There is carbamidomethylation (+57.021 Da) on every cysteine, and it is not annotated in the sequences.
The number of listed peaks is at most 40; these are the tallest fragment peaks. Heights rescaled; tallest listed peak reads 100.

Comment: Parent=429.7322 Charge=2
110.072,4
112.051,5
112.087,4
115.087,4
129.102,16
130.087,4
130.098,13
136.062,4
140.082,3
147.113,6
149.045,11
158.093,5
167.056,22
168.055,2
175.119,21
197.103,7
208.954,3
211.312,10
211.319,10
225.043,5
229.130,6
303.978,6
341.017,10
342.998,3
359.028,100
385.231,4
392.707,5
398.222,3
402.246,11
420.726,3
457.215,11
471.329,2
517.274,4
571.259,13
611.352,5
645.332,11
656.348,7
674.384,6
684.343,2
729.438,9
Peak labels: 175.119 is y1+, 402.246 is y3+, 517.274 is y4+, 645.332 is y5+, 457.215 is b4+, 571.259 is b5+, 684.343 is b6+, 158.093 is y1-NH3+, 392.707 is y6-NH3++, 197.103 is b2-NH3+, 656.348 is a6+, 420.726 is parent-H2O++, 112.087 is imm. R-NH3
Match: GRQDNIR [0.99]
Modified residues: none
Intensity explained: 27%
Cleavages seen: 5 of 6
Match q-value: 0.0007
Stretches of unproven order: G1-R2

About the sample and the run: The sample originates from Mus musculus. Digested with trypsin. The data were collected using HCD fragmentation.